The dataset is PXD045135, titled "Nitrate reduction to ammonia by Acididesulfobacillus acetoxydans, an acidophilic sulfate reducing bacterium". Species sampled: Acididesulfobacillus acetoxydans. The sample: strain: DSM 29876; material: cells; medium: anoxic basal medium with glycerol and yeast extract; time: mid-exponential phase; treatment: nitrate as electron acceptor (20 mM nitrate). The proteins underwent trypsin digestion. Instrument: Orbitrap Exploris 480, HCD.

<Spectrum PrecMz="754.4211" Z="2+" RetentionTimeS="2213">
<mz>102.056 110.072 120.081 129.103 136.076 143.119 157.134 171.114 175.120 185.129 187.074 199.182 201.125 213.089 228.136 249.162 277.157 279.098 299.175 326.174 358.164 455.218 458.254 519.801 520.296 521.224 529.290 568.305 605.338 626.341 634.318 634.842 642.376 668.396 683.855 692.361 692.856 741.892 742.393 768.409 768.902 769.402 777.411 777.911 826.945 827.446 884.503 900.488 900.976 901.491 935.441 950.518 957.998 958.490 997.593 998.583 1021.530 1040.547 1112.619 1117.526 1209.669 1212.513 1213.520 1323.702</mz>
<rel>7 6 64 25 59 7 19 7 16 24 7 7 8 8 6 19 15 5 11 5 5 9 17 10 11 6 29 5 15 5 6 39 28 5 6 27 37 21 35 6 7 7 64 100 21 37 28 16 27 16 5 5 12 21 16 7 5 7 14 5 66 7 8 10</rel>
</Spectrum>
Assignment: ALNPDLEIIAPWR (99%)
Calculated mass: 1506.8195 Da
Precursor mass error: +5.4 ppm
Matched intensity: 28%
Protein match: Argininosuccinate synthase (argG, A0A8S0VW08)
Position in protein: 132-144
Organism: Acididesulfobacillus acetoxydans
Identified fragments:
102.056 → imm(E)
157.134 → a2
175.120 → y1
185.129 → b2
299.175 → b3
326.174 → int. PDL
358.164 → int. DLE
455.218 → int. PDLE
458.254 → y3
529.290 → y4
568.305 → int. PDLEI
605.338 → y10²⁺
642.376 → y5
884.503 → y7
997.593 → y8
1112.619 → y9
1209.669 → y10
1323.702 → y11